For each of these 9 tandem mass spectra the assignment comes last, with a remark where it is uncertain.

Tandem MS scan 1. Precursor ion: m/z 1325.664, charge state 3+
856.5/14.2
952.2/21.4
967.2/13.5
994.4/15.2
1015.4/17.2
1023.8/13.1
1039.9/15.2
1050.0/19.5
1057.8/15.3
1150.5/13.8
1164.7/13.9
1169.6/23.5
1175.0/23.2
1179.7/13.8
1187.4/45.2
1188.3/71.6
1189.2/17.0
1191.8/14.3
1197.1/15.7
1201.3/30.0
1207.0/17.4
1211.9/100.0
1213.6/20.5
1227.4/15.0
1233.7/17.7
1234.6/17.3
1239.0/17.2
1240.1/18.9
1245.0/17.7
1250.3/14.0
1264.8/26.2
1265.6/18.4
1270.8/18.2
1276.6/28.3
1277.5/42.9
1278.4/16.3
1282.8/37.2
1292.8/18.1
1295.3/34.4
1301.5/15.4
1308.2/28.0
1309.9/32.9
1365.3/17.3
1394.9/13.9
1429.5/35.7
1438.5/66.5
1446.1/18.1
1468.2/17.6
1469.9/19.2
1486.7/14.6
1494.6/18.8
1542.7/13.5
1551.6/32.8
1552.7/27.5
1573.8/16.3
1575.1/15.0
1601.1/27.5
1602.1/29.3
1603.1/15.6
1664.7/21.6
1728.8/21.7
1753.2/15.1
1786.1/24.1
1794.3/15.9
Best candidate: unassigned

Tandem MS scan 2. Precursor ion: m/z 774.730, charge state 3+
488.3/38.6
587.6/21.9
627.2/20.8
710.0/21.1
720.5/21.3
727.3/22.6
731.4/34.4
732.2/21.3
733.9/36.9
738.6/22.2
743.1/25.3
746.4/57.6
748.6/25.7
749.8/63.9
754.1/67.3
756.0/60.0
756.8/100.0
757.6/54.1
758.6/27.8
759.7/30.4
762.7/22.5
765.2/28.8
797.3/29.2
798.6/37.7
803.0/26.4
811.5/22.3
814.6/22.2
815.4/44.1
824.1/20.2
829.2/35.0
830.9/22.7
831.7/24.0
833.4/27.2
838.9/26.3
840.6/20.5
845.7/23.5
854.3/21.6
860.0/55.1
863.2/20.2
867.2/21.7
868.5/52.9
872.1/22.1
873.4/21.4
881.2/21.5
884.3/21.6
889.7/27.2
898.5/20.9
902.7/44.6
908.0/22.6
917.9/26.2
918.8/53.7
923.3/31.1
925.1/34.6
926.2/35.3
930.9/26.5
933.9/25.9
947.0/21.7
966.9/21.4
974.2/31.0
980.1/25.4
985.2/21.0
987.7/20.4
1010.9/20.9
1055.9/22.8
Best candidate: no reliable match

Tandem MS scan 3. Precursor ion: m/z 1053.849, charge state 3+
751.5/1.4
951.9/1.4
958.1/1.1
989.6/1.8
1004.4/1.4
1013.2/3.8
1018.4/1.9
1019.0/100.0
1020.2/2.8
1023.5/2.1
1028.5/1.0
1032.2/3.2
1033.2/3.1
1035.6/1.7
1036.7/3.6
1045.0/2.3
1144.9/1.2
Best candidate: none found

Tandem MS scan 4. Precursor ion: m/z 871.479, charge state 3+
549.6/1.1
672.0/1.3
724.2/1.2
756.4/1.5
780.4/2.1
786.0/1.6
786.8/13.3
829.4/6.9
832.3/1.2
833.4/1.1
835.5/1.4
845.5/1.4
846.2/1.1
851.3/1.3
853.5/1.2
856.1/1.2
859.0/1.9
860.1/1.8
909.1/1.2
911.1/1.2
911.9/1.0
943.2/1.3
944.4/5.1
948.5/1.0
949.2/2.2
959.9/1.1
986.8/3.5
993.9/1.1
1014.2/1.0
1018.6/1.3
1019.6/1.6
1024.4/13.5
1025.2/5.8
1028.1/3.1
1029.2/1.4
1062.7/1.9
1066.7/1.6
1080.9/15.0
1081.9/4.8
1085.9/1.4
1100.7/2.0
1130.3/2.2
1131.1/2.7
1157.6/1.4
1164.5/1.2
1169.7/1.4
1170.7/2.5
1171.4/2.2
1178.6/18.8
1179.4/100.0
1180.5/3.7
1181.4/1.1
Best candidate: none found

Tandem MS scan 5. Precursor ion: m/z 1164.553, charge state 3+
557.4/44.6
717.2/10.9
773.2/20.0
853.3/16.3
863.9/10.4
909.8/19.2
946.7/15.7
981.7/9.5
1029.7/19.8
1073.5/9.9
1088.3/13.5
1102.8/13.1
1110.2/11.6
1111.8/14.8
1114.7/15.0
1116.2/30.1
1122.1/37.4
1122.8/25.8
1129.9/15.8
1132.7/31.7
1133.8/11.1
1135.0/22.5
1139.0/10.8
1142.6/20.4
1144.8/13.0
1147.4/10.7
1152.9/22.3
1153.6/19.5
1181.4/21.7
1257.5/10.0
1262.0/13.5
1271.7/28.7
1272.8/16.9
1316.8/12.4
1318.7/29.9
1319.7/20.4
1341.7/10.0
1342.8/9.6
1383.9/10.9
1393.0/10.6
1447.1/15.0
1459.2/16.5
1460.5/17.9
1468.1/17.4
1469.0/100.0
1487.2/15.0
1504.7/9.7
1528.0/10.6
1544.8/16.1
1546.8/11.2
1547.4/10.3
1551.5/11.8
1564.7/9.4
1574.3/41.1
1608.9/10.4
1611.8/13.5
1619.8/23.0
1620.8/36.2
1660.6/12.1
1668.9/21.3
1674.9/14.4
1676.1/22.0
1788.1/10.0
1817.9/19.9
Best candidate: RPHETGGYMLEC[+57.0215]LC[+57.0215]LGNGKGEWTC[+57.0215]KPIAEK (confidence 99%)
Mods: carbamidomethylation on C12, carbamidomethylation on C14 and carbamidomethylation on C24
Calculated monoisotopic mass: 3490.6254 Da
Explained intensity: 36%
Bond coverage: 13 of 29
Residues whose order the peaks leave open: R1-P2, E4-M9, C12-L13, G16-K19, W22-K25, P26-A28, E29-K30
Peak identities: y5 (557.4); y9 (1132.7); y11 (1318.7); y15 (1674.9); y16 (1788.1); y27++ (1551.5); y28++ (1619.8); b9 (1029.7); b10 (1142.6); b11 (1271.7); b13 (1544.8); b13++ (773.2); b15 (1817.9); b15++ (909.8); b20++ (1116.2); b25++ (1468.1); b28++ (1608.9); y9-H2O or a10 (1114.7); y9 M+1 (1133.8); b11 M+1 (1272.8); y11 M+1 (1319.7)

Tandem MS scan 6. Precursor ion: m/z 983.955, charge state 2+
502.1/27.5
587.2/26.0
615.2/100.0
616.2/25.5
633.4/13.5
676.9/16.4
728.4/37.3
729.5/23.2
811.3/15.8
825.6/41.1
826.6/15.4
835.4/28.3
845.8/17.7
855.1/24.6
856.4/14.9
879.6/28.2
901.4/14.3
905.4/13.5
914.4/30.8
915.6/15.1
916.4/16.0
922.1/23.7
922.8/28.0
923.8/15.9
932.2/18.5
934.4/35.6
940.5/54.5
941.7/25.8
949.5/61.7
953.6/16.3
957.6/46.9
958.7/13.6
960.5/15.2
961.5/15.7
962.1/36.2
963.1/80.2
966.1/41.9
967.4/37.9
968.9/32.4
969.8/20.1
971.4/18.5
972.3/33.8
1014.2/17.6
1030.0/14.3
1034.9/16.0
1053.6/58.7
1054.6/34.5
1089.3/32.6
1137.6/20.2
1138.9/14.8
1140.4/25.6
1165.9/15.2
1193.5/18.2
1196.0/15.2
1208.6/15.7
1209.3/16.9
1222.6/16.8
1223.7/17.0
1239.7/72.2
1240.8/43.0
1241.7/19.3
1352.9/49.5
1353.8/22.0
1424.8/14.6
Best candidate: [-17.0265]-C[+57.0215]DENILWLDYKNIC[+57.0215]K (confidence 99%)
Mods: ammonia loss on the N-terminus, carbamidomethylation on C1 and carbamidomethylation on C14
Calculated monoisotopic mass: 1965.8965 Da
Explained intensity: 40%
Bond coverage: 7 of 14
Residues whose order the peaks leave open: C1-D2, E3-N4, Y10-K15
Peak identities: y6 (825.6); y7 (940.5); y8 (1053.6); y9 (1239.7); y10 (1352.9); y10++ (676.9); y13++ (855.1); b4 (502.1); b5 (615.2); b6 (728.4); b7 (914.4); b5 M+1 (616.2); b6 M+1 (729.5); y6 M+1 (826.6); b7 M+1 (915.6); y7 M+1 (941.7); y8 M+1 (1054.6); y9 M+1 (1240.8); y10 M+1 (1353.8)

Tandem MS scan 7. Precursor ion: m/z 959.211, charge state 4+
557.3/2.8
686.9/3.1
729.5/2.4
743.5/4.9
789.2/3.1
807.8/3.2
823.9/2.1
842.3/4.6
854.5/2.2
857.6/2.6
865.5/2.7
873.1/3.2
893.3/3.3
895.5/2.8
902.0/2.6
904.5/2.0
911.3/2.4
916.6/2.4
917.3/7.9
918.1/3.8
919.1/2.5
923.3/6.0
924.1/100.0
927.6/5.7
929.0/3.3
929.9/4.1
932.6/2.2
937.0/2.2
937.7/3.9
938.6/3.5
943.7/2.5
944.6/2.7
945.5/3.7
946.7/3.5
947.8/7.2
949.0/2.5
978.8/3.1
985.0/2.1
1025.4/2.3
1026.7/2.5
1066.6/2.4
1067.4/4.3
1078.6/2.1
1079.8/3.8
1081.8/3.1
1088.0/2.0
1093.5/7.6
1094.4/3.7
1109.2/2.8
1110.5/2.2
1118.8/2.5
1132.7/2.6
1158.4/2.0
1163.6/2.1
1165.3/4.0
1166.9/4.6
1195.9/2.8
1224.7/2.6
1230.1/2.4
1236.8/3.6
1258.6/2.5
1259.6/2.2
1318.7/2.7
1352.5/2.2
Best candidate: unidentified

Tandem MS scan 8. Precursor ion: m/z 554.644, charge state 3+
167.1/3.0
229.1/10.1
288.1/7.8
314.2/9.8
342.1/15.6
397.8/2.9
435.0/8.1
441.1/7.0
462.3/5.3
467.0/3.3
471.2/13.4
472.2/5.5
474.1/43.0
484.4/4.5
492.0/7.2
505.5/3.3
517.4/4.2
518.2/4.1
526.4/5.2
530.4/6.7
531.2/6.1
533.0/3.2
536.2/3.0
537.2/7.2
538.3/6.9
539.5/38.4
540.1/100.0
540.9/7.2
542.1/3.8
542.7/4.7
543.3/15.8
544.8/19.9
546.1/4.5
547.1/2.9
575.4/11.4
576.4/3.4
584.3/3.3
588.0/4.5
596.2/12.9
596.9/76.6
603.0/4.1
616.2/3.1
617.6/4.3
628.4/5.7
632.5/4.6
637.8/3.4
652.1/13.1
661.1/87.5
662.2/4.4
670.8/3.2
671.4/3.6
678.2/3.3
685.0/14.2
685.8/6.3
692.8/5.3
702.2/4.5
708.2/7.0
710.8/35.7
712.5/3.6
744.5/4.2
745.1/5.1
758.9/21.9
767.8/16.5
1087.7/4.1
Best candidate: [-18.0106]-EMVELPLRHPALFK (confidence 99%)
Mods: dehydration on the N-terminus
Calculated monoisotopic mass: 1660.9123 Da
Explained intensity: 53%
Bond coverage: 10 of 13
Residues whose order the peaks leave open: E1-M2, P6-L7, P10-A11
Peak identities: y5 (575.4); y6 (712.5); y7++ (435.0); y9++ (540.1); y10++ (596.2); y11++ (661.1); y12++ (710.8); y12+++ (474.1); b3 (342.1); b4 (471.2); b5 (584.3); b9 (1087.7); b11++ (628.4); b12++ (685.0); b13++ (758.9); y11-H2O++ (652.1); a3 (314.2); b4 M+1 (472.2); y5 M+1 (576.4)

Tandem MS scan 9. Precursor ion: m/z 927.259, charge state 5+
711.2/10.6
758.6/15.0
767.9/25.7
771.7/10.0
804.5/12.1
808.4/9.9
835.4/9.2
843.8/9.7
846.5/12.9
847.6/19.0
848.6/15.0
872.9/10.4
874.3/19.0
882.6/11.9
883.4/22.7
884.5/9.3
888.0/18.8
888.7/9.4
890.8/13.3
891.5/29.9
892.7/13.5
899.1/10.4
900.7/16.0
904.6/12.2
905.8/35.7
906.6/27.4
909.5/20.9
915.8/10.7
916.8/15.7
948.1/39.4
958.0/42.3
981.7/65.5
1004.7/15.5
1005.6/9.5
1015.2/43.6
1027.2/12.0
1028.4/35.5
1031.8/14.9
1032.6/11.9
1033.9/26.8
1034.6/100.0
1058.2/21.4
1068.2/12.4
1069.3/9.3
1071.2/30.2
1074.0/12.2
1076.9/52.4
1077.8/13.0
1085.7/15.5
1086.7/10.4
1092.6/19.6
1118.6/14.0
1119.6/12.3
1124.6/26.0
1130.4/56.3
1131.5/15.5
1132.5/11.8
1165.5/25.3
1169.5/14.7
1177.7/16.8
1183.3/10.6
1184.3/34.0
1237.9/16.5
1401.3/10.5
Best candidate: none found

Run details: The biological material was derived from Mus musculus. The instrument was LTQ Orbitrap Elite. Fragment masses are of low resolution, good to about 0.5 m/z.